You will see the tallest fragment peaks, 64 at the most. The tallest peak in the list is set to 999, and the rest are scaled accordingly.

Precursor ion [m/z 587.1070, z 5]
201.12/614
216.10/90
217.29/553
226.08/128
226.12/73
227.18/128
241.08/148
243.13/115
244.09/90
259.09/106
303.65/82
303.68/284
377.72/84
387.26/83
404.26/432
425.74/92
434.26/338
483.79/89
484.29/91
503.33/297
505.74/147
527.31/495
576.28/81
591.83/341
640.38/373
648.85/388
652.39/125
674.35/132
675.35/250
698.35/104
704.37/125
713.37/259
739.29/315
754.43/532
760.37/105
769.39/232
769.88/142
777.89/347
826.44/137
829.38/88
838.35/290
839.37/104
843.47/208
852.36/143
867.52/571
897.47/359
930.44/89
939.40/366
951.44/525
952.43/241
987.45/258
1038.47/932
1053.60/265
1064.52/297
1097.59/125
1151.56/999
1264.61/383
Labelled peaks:
y3 404.26
y4 503.33
y5 640.38
y6 754.43
y6++ 377.72
y7 867.52
y7++ 434.26
y8++ 483.79
y9 1053.60
y9++ 527.31
y10++ 591.83
y11++ 648.85
y12++ 713.37
y13++ 777.89
b2 201.12
b8 939.40
b9 1038.47
b10 1151.56
b10++ 576.28
b22++ 1264.61
y7-NH3++ 425.74
y12-H2O++ 704.37
y13-NH3++ 769.39
internal EN-CO 216.10
internal EN-H2O 226.08
internal IL 227.18
internal EE-H2O 241.08
internal IE 243.13
internal EN 244.09
internal EE 259.09
y8++ iso1 484.29
Call: SLVEEEHDVILIEENESVLNHVTKR
Estimated confidence: 0.99
Formula: C126H207N35O45; Calculated monoisotopic mass: 2930.4985 Da; Share of listed intensity explained: 64%; Bond coverage: 15 of 24; Observed mass: 2930.499 Da

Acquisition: The sample material stems from Streptococcus mutans serotype C. Conditions of this sample: material: cytoplasmic membrane; medium: Terleckyj defined medium; genotype: wild type. The peptides come from proteins digested with trypsin. Data acquired on Q Exactive HF.